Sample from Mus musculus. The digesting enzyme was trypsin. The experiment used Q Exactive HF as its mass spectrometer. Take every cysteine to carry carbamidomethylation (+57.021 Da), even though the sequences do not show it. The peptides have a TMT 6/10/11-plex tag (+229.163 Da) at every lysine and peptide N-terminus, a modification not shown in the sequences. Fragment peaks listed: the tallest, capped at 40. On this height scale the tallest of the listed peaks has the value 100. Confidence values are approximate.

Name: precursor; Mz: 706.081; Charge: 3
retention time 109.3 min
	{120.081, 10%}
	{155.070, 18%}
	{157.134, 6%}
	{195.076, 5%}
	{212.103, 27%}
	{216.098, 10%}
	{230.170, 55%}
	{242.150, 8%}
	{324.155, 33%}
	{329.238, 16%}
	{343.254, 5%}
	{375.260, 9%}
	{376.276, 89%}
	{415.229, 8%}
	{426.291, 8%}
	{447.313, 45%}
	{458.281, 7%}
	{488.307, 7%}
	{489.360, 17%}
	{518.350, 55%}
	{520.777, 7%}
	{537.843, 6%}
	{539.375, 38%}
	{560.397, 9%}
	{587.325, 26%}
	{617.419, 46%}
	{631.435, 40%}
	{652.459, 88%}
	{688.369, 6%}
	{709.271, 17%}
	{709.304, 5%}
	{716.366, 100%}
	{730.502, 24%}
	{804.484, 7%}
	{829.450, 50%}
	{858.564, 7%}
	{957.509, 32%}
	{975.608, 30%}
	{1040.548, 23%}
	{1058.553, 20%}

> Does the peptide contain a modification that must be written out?
Modifications to report: none.

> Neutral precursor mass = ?
Mass (neutral) 2115.221 Da, computed as (m/z − 1.00728) × 3.

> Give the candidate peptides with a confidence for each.
1. VEEEIQTLSQVLAAK - very high

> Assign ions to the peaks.
b4 at 716.366, y1 at 376.276, intact tag at 230.170, y3 at 518.350, b5 at 829.450, y2 at 447.313, y4 at 631.435, b6 at 957.509, b3 at 587.325, y5 at 730.502, b7-H2O at 1040.548, b7 at 1058.553, b1 at 329.238, int SQ at 216.098, int IQ at 242.150, b2 at 458.281, y6 at 858.564, a4 at 688.369

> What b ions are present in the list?
b1, b2, b3, b4, b5, b6 and b7.